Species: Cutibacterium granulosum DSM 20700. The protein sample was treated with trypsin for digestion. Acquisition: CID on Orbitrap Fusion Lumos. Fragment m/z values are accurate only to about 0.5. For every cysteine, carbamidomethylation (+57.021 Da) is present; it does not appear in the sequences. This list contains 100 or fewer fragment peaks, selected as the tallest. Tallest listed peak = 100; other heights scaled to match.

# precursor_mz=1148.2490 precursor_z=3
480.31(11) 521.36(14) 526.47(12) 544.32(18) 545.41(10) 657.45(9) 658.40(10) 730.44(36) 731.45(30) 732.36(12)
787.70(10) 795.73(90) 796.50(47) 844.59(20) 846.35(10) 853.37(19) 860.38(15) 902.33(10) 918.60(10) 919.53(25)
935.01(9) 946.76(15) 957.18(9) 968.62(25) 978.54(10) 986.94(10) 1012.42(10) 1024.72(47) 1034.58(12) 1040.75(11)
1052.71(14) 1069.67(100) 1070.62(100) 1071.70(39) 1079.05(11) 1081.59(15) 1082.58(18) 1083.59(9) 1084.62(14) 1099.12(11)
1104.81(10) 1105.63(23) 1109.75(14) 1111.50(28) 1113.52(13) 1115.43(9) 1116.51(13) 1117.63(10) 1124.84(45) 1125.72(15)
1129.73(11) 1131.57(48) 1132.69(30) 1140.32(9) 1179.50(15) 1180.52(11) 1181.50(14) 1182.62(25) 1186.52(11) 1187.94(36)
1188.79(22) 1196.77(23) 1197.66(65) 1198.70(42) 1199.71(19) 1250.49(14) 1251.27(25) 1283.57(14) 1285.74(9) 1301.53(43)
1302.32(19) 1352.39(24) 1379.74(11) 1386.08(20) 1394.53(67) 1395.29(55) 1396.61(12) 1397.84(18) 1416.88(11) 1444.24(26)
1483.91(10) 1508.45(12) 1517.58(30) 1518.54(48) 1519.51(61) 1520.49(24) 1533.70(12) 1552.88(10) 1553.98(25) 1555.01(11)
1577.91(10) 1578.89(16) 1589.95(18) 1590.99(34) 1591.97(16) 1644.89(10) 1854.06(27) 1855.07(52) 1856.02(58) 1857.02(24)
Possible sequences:
- IPSIFVWTHDSIGVGEDGPTHQPIEHLAAYR, 0.90
Formula: C157H232N42O46
Matched intensity: 24%
Cleavages seen: 12 of 30
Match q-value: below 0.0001
From protein: Transketolase (L860_08060, A0A9X5LSZ4)
Stretches of unproven order: I1-V6, W7-T8, S11-I12, G13-V14, G15-E16, G18-H21, P23-E25, H26-L27, A28-R31
Peak labels: 1069.67 [y9] | 795.73 [y14^2] | 1197.66 [y10] | 1198.70 [y10+i] | 730.44 [y6] | 1187.94 [b22^2] | 1854.06 [b17] | 1196.77 [b10] | 853.37 [y15^2] | 1589.95 [y14] | 1081.59 [b9] | 1250.49 [y23^2] | 1181.50 [y22^2] | 1396.61 [b12] | 1416.88 [b26-H2O^2] | 480.31 [y4] | 1552.88 [b14] | 657.45 [b6]